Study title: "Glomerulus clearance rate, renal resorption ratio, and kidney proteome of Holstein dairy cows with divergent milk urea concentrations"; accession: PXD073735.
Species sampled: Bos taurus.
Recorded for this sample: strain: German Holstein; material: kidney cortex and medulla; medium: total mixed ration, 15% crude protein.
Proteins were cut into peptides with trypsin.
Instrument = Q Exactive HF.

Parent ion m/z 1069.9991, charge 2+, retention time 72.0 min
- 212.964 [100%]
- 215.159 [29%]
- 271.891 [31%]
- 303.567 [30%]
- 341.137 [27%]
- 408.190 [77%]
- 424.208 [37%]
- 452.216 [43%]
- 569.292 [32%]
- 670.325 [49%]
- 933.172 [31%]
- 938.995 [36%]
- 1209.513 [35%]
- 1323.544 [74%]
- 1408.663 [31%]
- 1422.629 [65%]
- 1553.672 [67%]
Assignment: QTGSLVMVNFYNDYVSC(+71.04)K - 90%
PTMs: propionamide on C17; Explained intensity: 50%; Bond coverage: 6 of 17; Source protein: Dipeptidase 1 (DPEP1, Q3SZM7); Organism: Bos taurus; Precursor neutral mass: 2137.984 Da; Order taken from the database: Q1-V6, F10-D13, Y14-V15, S16-K18
Fragment matches: 408.190 (y3), 670.325 (y5), 1209.513 (y9), 1323.544 (y10), 1422.629 (y11), 1553.672 (y12), 569.292 (b6-17)